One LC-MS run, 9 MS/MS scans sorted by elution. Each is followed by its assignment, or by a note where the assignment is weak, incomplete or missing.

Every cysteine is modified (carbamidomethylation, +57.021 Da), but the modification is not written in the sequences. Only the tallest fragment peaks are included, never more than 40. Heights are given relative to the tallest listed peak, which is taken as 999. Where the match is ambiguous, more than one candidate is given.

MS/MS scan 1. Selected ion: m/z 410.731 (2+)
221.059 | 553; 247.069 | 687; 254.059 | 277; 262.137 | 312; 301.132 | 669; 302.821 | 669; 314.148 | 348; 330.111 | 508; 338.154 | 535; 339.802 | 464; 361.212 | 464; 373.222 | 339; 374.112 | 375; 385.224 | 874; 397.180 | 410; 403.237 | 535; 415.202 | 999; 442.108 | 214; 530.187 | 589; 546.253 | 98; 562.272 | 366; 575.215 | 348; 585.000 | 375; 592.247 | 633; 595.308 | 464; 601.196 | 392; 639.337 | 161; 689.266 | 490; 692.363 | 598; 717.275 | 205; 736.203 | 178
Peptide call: KPFSVDK (moderate)
Explained peaks:
262.137	y2
361.212	y3
373.222	b3
595.308	y5
692.363	y6

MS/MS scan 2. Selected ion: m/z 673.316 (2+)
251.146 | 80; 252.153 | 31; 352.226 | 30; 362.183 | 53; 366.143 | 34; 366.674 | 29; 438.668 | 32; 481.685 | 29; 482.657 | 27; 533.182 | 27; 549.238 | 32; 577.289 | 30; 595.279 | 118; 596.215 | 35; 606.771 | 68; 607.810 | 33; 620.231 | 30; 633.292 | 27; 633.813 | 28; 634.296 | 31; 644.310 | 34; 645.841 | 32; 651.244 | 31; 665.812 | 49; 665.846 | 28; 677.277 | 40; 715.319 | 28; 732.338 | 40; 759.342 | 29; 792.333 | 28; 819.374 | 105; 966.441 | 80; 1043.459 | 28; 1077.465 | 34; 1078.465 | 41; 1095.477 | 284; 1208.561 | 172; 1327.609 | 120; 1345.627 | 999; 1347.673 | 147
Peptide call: HLEFSHEQYR (very high)
Calculated monoisotopic mass: 1344.6211 Da; Bond coverage: 6 of 9
Explained peaks:
251.146	b2
362.183	b3-18
366.674	y5^2+
595.279	y4
715.319	y5-17
732.338	y5
819.374	y6
966.441	y7
1077.465	y8-18
1078.465	y8-17
1095.477	y8
1208.561	y9
1345.627	precursor

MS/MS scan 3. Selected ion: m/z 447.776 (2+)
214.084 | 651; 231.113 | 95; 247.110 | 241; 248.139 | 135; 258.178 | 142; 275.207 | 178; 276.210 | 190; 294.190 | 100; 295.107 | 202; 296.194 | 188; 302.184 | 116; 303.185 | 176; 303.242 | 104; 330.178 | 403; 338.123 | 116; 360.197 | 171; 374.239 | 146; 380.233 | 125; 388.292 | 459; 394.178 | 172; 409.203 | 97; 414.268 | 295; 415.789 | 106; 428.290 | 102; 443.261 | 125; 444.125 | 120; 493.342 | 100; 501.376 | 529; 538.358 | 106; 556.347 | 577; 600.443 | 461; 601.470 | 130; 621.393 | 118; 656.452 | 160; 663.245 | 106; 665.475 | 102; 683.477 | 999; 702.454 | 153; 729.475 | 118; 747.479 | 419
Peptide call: FM(ox)VLLKK (very high)
Calculated monoisotopic mass: 893.5408 Da; Bond coverage: 5 of 6
Explained peaks:
231.113	b2-64
258.178	y2-17
275.207	y2
295.107	b2
330.178	b3-64
360.197	int M(ox)VL
374.239	y6^2+
388.292	y3
394.178	b3
443.261	b4-64
501.376	y4
556.347	b5-64
600.443	y5
683.477	y6-64
747.479	y6

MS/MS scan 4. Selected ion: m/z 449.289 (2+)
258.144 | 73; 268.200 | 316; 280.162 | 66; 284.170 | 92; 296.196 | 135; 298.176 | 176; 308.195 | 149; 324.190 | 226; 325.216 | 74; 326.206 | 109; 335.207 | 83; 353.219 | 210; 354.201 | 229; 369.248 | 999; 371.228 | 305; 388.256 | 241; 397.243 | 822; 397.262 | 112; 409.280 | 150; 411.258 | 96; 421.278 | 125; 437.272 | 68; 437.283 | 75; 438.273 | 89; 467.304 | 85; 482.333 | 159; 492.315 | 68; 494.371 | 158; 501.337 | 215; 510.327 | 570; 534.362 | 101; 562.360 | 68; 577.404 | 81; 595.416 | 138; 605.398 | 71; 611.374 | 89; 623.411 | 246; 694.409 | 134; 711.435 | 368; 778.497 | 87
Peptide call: SPIVLLQK (very low)
Explained peaks:
258.144	y2-17
280.162	b3-18
298.176	b3
369.248	a4
371.228	y3-17
388.256	y3
397.243	b4
397.262	y7-17^2+
482.333	a5
492.315	b5-18
501.337	y4
510.327	b5
595.416	a6
605.398	b6-18
623.411	b6

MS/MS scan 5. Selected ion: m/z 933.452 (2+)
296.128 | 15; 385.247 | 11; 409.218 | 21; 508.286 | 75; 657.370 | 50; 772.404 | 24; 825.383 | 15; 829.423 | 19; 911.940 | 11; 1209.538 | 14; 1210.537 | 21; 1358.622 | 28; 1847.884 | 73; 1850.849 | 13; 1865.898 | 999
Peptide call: LRTQASDEEVNDVFSR (high)
Calculated monoisotopic mass: 1864.8915 Da; Bond coverage: 4 of 15; Source protein: GB1/RHD3-type G domain-containing protein (A0A8C1QY68)
Explained peaks:
409.218	y3
508.286	y4
657.370	b6
772.404	b7
1209.538	y10
1358.622	b12
1865.898	precursor

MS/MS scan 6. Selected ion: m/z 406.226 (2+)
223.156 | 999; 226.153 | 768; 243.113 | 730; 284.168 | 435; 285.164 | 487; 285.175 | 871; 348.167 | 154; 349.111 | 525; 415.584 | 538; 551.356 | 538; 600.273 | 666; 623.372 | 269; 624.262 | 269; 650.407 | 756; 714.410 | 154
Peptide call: unassigned

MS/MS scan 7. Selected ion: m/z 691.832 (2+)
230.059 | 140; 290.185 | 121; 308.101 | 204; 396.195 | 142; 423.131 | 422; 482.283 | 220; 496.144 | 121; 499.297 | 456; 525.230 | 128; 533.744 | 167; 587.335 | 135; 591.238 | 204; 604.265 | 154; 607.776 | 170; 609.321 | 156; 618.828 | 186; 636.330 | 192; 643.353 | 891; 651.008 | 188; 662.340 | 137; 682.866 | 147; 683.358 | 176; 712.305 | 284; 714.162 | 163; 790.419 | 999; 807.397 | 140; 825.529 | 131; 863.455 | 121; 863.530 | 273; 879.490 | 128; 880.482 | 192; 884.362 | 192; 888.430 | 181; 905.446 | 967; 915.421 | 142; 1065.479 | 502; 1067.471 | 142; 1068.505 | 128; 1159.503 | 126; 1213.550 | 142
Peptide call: GLFCDFGSPINR (high)
Calculated monoisotopic mass: 1381.6449 Da; Bond coverage: 5 of 11; Source protein: CCN family member 2 (CTGF, B5X1X2)
Explained peaks:
290.185	a3
423.131	int FCD
499.297	y4
643.353	y6
790.419	y7
884.362	b8
888.430	y8-17
905.446	y8
1065.479	y9

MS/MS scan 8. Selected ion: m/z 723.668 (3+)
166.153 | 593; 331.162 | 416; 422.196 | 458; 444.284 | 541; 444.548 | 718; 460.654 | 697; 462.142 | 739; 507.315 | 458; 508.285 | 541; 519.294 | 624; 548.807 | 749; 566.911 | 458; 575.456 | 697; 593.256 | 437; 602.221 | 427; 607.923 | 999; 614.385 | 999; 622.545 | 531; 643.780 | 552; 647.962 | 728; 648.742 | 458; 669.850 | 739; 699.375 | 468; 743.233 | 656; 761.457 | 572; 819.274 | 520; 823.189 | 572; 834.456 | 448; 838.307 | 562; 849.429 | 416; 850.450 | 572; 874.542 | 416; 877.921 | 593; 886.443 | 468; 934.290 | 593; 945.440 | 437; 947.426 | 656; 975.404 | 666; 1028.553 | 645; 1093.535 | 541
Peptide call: SSSCMEHDPYTLFVALSPK (high)
Calculated monoisotopic mass: 2167.9918 Da; Bond coverage: 6 of 18
Explained peaks:
444.284	y4
614.385	y6
761.457	y7
819.274	b7
874.542	y8
934.290	b8
945.440	y16-18^2+

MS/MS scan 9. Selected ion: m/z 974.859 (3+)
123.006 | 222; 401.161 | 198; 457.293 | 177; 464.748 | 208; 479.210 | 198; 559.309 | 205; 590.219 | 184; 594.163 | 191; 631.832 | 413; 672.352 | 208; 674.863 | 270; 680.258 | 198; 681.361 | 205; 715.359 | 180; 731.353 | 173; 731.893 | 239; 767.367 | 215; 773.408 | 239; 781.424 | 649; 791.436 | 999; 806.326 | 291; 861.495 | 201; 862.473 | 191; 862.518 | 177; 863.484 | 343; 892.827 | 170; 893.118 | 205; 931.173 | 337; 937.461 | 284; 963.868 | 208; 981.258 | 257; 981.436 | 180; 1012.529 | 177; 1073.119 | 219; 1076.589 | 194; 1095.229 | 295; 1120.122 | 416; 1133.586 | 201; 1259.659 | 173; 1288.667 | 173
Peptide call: AISVETTAYALLQTVVEGDVAYATPIAR (high)
Calculated monoisotopic mass: 2921.5386 Da; Bond coverage: 8 of 27; Source protein: Complement component 4 (LOC115163315, A0A673ZM44)
Explained peaks:
631.832	y12^2+
672.352	y13-18^2+
681.361	y13^2+
773.408	b8
781.424	y15^2+
791.436	y7
862.473	y8
1076.589	y10
1133.586	y11

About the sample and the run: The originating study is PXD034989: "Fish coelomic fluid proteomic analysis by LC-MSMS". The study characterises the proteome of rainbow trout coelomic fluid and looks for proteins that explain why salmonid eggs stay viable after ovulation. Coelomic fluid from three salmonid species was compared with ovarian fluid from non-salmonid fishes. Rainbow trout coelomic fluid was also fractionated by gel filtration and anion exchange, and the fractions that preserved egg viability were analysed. Proteolytic enzyme: trypsin. The measurements were made on timsTOF Pro.